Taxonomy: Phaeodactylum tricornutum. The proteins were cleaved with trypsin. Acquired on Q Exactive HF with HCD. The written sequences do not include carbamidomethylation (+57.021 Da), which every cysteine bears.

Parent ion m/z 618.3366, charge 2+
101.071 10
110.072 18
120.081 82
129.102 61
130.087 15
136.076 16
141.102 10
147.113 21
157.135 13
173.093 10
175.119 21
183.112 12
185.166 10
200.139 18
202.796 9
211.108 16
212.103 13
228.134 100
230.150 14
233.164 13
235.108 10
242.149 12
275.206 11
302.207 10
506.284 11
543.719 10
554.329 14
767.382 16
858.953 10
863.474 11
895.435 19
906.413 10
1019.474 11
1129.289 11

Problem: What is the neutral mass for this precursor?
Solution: The value is 1234.659 Da, the product of (m/z − 1.00728) and 2.

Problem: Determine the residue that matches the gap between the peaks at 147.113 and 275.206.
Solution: A difference of 128.093 is observed; it matches lysine (K), residue mass 128.095.

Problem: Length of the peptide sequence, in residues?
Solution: Length: 10 residues.

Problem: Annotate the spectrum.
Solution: 228.134 b2, 120.081 imm F, 129.102 y1-H2O, 147.113 y1, 895.435 y7, 200.139 a2, 767.382 y6, 211.108 b2-NH3, 130.087 y1-NH3, 230.150 internal-TK, 242.149 internal-IQ, 275.206 y2, 506.284 y4-NH3, 101.071 imm Q

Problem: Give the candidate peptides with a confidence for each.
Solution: LNIQDEFTKK (99%)

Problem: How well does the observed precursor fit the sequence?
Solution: The theoretical value, m/z 618.3352, yields a relative error of +2.3 ppm.

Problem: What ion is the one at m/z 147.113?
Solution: Assignment for m/z 147.113: y1, i.e. the last residue (K), charge 1+.